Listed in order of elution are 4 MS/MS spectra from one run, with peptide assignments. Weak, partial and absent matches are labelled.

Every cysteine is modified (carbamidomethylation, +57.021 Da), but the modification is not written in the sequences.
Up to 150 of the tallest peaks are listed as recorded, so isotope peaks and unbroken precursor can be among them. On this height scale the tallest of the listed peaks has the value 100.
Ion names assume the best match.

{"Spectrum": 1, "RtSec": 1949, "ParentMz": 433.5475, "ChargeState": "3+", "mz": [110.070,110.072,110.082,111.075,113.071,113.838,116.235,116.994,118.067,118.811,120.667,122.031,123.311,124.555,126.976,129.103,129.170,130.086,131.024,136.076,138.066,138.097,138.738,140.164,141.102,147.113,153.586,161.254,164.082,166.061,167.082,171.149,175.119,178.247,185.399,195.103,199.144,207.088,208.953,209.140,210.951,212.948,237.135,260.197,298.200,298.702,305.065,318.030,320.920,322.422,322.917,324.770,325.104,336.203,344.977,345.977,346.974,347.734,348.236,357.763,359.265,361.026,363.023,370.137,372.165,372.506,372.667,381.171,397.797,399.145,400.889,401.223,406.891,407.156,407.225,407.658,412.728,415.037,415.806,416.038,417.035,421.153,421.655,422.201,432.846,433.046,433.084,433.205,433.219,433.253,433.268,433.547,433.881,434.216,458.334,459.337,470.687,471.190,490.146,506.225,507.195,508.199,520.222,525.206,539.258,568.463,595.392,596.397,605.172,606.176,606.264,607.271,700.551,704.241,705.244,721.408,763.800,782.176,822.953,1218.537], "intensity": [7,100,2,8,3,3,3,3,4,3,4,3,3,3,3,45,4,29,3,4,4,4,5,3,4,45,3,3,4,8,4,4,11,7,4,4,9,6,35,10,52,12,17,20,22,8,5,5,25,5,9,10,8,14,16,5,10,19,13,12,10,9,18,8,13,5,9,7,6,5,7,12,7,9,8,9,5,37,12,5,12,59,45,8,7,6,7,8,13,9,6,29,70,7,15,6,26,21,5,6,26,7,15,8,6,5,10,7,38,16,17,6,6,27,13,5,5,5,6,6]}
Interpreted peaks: 147.113 (y1) | 260.197 (y2) | 359.265 (y3) | 458.334 (y4) | 595.392 (y5) | 298.200 (y5^2) | 347.734 (y6^2) | 305.065 (b2) | 490.146 (b4) | 605.172 (b5) | 704.241 (b6) | 421.153 (b7^2) | 470.687 (b8^2) | 520.222 (b9^2) | 129.103 (y1-H2O) | 130.086 (y1-NH3) | 207.088 (b2-H3PO4) | 507.195 (b5-H3PO4) | 606.264 (b6-H3PO4) | 372.165 (b7-H3PO4^2) | 400.889 (precursor-H3PO4^3) | 433.547 (precursor^3) | 171.149 (int(VV-CO)) | 199.144 (int(VV)) | 209.140 (int(VH-CO)) | 237.135 (int(VH)) | 336.203 (int(VHV)) | 110.072 (imm. H) | 111.075 (imm. H isotope) | 298.702 (y5^2 isotope) | 348.236 (y6^2 isotope) | 372.667 (b7-H3PO4^2 isotope) | 421.655 (b7^2 isotope) | 459.337 (y4 isotope) | 471.190 (b8^2 isotope) | 508.199 (b5-H3PO4 isotope) | 596.397 (y5 isotope) | 606.176 (b5 isotope) | 607.271 (b6-H3PO4 isotope) | 705.244 (b6 isotope)
First choice: HS[+79.9663]GQDVHVVLK - 0.99
Molecular formula: C53H88N17O19P
Matched intensity: 53%
Observed mass: 1297.621 Da

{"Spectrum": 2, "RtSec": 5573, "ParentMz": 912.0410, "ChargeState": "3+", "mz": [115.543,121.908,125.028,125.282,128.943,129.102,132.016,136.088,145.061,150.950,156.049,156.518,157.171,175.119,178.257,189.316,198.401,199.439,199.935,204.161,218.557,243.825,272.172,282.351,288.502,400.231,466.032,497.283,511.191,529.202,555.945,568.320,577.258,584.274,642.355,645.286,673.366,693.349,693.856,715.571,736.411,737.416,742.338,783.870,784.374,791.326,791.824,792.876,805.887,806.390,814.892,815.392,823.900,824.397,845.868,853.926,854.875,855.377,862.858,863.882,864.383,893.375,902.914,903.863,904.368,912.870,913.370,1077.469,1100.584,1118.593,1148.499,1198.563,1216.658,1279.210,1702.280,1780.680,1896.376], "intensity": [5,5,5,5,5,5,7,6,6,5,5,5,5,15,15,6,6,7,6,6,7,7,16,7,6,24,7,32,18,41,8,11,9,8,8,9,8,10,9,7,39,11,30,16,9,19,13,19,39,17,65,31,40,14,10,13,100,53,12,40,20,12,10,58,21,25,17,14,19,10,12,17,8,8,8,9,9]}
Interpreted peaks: 175.119 (y1) | 400.231 (y3) | 673.366 (y6) | 1077.469 (y9) | 1148.499 (y10) | 145.061 (b2)
First choice: SGT[+79.9663]PPRPGS[+79.9663]VTNM[+15.9949]QADECTATPQR - 0.40 / SGT[+79.9663]PPRPGSVT[+79.9663]NM[+15.9949]QADECTATPQR - 0.25 / S[+79.9663]GT[+79.9663]PPRPGSVTNM[+15.9949]QADECTATPQR - 0.15
Positional isomers that this scan does not fully resolve.
Observed mass: 2733.101 Da

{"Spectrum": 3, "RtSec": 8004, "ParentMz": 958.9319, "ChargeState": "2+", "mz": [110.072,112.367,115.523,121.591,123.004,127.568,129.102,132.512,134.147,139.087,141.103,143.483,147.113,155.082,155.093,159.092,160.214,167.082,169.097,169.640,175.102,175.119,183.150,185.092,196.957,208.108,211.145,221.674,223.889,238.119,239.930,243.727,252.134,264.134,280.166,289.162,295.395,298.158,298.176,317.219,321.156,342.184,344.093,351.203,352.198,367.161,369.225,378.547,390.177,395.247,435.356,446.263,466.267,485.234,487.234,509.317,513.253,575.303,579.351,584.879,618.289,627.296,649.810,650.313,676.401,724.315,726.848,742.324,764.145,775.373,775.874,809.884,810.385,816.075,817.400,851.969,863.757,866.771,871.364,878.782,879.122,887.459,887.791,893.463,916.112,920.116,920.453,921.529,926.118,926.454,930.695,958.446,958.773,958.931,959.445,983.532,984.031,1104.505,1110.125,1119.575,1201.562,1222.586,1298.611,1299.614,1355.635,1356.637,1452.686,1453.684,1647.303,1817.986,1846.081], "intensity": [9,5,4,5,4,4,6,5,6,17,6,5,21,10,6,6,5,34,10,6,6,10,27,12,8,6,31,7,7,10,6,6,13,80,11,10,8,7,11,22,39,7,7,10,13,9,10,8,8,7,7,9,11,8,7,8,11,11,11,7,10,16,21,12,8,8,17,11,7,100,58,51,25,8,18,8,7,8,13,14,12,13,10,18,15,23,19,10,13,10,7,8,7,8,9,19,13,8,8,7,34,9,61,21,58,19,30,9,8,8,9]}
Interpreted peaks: 147.113 (y1) | 317.219 (y3) | 446.263 (y4) | 575.303 (y5) | 1104.505 (y10) | 1201.562 (y11) | 1298.611 (y12) | 649.810 (y12^2) | 1355.635 (y13) | 1452.686 (y14) | 726.848 (y14^2) | 775.373 (y15^2) | 129.102 (y1-H2O) | 809.884 (y16-H3PO4^2) | 958.931 (precursor^2) | 252.134 (int(PPG)) | 367.161 (int(PPGD)) | 650.313 (y12^2 isotope) | 775.874 (y15^2 isotope) | 810.385 (y16-H3PO4^2 isotope) | 1299.614 (y12 isotope) | 1356.637 (y13 isotope) | 1453.684 (y14 isotope)
First choice: ISS[+79.9663]PPGPPGDLEDEEGLK - 0.90 / IS[+79.9663]SPPGPPGDLEDEEGLK - 0.05
Positional isomers that this scan does not fully resolve.
Molecular formula: C79H126N19O34P
Matched intensity: 39%
Observed mass: 1915.849 Da

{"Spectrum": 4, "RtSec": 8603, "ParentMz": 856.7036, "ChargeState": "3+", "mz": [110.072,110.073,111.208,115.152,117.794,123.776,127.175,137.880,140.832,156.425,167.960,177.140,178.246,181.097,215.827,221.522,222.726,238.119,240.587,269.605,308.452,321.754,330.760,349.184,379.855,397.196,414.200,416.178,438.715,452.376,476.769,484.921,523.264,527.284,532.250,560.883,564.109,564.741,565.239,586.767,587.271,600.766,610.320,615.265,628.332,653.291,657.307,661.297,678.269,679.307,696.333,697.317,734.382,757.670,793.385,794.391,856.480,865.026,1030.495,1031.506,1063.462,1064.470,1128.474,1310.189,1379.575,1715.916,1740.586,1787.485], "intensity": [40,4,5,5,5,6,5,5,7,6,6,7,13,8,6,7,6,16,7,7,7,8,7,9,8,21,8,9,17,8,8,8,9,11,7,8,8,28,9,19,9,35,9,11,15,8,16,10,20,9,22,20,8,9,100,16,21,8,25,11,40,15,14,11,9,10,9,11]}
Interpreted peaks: 349.184 (y3) | 696.333 (y6) | 793.385 (y7) | 397.196 (y7^2) | 1128.474 (y10) | 564.741 (y10^2) | 615.265 (y11^2) | 679.307 (y6-NH3) | 438.715 (y8-H3PO4^2) | 1030.495 (y10-H3PO4) | 416.178 (b5-H3PO4) | 414.200 (int(PGSTA)) | 527.284 (int(PGSTAI)) | 565.239 (y10^2 isotope) | 794.391 (y7 isotope) | 1031.506 (y10-H3PO4 isotope)
First choice: SGTST[+79.9663]PTTPGSTAITPGT[+79.9663]PPSYSSR - 0.25 / S[+79.9663]GTSTPTTPGSTAITPGT[+79.9663]PPSYSSR - 0.15 / SGTSTPTT[+79.9663]PGSTAITPGT[+79.9663]PPSYSSR - 0.15 / SGTS[+79.9663]TPTTPGSTAITPGT[+79.9663]PPSYSSR - 0.10
Positional isomers that this scan does not fully resolve.
Observed mass: 2567.089 Da

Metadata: Origin (species): Mus musculus. The sample: material: cerebellar neural progenitor cells (primary culture); extract: phosphopeptides. Digestion enzyme: trypsin. The instrument in this experiment was LTQ Orbitrap Elite.